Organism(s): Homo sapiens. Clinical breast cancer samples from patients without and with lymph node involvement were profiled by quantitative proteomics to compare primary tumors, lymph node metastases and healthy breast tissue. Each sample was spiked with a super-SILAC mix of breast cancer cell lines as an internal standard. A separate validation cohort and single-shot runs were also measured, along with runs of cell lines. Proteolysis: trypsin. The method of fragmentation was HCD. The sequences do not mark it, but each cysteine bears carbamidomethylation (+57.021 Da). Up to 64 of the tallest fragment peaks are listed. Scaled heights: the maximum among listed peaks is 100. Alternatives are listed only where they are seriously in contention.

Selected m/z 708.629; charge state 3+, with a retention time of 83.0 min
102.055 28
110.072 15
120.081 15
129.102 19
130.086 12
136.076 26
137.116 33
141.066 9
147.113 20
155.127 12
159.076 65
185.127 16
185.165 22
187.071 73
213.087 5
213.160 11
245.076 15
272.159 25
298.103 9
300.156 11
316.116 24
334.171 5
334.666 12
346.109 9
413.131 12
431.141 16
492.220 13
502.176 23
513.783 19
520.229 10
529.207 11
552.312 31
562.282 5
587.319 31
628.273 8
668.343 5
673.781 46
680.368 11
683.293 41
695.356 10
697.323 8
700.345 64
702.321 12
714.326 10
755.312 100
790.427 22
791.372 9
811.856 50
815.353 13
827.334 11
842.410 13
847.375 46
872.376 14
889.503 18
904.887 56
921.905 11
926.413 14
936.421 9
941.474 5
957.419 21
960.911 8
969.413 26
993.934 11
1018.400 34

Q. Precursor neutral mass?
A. Using (m/z − 1.00728) × 3, the mass is 2122.865 Da.

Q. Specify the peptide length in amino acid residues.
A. 18 residues in total.

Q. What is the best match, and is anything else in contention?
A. DAEDAIYGRN[+0.9840]GYDYGQCR
ID confidence: 99%

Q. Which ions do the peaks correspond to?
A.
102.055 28 immonium E
110.072 15 unassigned
120.081 15 unassigned
129.102 19 unassigned
130.086 12 unassigned
136.076 26 immonium Y
137.116 33 unassigned
141.066 9 unassigned
147.113 20 unassigned
155.127 12 unassigned
159.076 65 a2
185.127 16 internal AI
185.165 22 unassigned
187.071 73 b2
213.087 5 unassigned
213.160 11 unassigned
245.076 15 internal ED
272.159 25 unassigned
298.103 9 b3-H2O
300.156 11 internal DAI
316.116 24 b3
334.171 5 unassigned
334.666 12 unassigned
346.109 9 unassigned
413.131 12 b4-H2O
431.141 16 b4
492.220 13 internal YGRN[+0.9840]
502.176 23 b5
513.783 19 unassigned
520.229 10 y4
529.207 11 unassigned
552.312 31 unassigned
562.282 5 unassigned
587.319 31 unassigned
628.273 8 unassigned
668.343 5 unassigned
673.781 46 y11^2
680.368 11 unassigned
683.293 41 y5
695.356 10 unassigned
697.323 8 unassigned
700.345 64 unassigned
702.321 12 unassigned
714.326 10 unassigned
755.312 100 y12^2
790.427 22 unassigned
791.372 9 unassigned
811.856 50 y13^2
815.353 13 unassigned
827.334 11 unassigned
842.410 13 unassigned
847.375 46 y14^2
872.376 14 unassigned
889.503 18 unassigned
904.887 56 y15^2
921.905 11 unassigned
926.413 14 unassigned
936.421 9 unassigned
941.474 5 unassigned
957.419 21 unassigned
960.911 8 unassigned
969.413 26 y16^2
993.934 11 unassigned
1018.400 34 y8

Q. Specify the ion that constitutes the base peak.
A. The ion y12^2 gives the peak at m/z 755.312; it corresponds to the last 12 residues (YGRNGYDYGQCR), charge 2+.

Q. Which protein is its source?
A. Serine/arginine-rich splicing factor 9 (SRSF9, Q13242), residues 64 to 81.